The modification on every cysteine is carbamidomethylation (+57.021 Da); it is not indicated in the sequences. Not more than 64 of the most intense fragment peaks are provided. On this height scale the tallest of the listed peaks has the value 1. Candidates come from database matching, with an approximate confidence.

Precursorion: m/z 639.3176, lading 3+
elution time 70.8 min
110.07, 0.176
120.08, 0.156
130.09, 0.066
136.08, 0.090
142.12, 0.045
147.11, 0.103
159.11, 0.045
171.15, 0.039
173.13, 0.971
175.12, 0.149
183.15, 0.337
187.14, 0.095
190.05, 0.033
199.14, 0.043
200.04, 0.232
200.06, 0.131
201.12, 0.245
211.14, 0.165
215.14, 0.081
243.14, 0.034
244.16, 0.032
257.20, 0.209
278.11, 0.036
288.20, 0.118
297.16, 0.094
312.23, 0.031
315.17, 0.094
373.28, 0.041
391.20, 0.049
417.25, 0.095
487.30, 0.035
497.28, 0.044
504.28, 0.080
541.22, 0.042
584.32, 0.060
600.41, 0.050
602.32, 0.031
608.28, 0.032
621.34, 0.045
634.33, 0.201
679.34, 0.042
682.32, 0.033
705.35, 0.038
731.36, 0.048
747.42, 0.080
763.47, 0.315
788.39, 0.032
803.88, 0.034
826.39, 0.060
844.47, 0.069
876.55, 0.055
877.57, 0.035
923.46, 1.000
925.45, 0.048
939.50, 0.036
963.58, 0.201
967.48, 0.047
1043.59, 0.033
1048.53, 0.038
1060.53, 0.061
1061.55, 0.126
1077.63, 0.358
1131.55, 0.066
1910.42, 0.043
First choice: ITPLEACAHPFFDELR, confident, 99%
Chemical formula: C87H130N22O25S | Monoisotopic mass: 1914.9298 Da | Intensity explained: 27% | Bond coverage: 8 of 15 | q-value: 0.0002 | Source protein: Glycogen synthase kinase-3 beta isoform X2 (LOC408976, A0A7M7MNZ7) | Measured neutral mass: 1914.931 Da | Order taken from the database: I1-T2, P3-C7, P10-F11, F12-D13
Peak assignments: 110.07 is Imm-H; 120.08 is Imm-F; 175.12 is y1; 187.14 is a2; 215.14 is b2; 288.20 is y2; 417.25 is y3; 679.34 is y5; 923.46 is y7; 1060.53 is y8; 1131.55 is y9
Probable co-eluting peptide: TVNSLYNILLK, charge 2, m/z 639.38; its peaks: 147.11 is y1; 201.12 is b2; 315.17 is b3; 373.28 is y3; 600.41 is y5; 763.47 is y6; 1077.63 is y9

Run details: Organism of origin: Apis mellifera. Proteins were proteolysed with trypsin. For these measurements the instrument was Q Exactive.